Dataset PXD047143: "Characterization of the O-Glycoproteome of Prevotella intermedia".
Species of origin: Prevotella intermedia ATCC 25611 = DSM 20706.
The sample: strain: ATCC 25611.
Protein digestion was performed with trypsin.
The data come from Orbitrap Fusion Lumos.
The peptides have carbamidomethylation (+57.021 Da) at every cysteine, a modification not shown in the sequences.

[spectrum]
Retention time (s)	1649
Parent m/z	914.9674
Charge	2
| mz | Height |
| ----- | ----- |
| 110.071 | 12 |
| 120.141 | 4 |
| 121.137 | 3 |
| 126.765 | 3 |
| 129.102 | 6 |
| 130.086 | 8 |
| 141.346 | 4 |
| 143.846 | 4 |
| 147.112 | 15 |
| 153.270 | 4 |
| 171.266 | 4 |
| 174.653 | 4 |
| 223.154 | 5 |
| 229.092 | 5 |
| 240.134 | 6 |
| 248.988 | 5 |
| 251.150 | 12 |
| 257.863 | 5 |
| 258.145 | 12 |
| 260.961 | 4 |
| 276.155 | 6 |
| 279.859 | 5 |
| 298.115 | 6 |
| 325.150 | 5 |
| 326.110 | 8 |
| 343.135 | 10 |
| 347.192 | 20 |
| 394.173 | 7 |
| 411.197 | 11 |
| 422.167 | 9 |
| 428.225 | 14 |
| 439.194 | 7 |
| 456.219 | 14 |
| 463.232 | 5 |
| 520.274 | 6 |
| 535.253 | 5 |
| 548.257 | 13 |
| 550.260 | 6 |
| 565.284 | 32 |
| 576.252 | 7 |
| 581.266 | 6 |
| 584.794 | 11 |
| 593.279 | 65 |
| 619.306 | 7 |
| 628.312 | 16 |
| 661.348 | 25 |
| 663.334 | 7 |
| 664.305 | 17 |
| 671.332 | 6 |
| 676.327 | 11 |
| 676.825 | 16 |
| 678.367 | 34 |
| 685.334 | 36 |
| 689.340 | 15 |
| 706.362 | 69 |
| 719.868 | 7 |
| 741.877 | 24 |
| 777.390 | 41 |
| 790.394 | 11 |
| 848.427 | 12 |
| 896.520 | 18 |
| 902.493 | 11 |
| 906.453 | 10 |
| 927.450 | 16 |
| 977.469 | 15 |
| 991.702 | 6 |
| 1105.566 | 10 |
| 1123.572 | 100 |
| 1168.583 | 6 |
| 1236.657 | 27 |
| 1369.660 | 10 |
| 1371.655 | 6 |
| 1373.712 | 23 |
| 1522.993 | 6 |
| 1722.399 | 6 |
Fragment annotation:
| m/z | ion |
|---|---|
| 110.071 | immonium H |
| 129.102 | y1-H2O |
| 130.086 | y1-NH3 |
| 147.112 | y1 |
| 223.154 | internal-LH-CO |
| 229.092 | b3 |
| 251.150 | internal-LH |
| 258.145 | y2-H2O |
| 276.155 | y2 |
| 326.110 | b4-NH3 |
| 343.135 | b4 |
| 347.192 | y3 |
| 428.225 | a5 |
| 439.194 | b5-NH3 |
| 456.219 | b5 |
| 463.232 | internal-PVHE |
| 520.274 | b10^2+ |
| 550.260 | internal-PVHES |
| 565.284 | a6 |
| 576.252 | b6-NH3 |
| 584.794 | b11^2+ |
| 593.279 | b6 |
| 619.306 | b12-H2O^2+ |
| 628.312 | b12^2+ |
| 661.348 | y6 |
| 664.305 | internal-PVHESN |
| 676.327 | b13-H2O^2+ |
| 676.825 | b13-NH3^2+ |
| 678.367 | a7 |
| 685.334 | b13^2+ |
| 689.340 | b7-NH3 |
| 706.362 | b7 |
| 741.877 | b14^2+ |
| 777.390 | b15^2+ |
| 790.394 | y7 |
| 906.453 | precursor-NH3^2+ |
| 927.450 | y8 |
| 1105.566 | y10-H2O |
| 1123.572 | y10 |
| 1168.583 | b11 |
| 1236.657 | y11 |
| 1369.660 | b13 |
| 1373.712 | y12 |
Assignment: GGNNLHLPVHESNIAEK
Confidence: 99%
Error: -1.4 ppm; Explained intensity: 79%; Cleavages seen: 13 of 16; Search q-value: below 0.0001; Order not shown by the fragments: G1-N3, P8-V9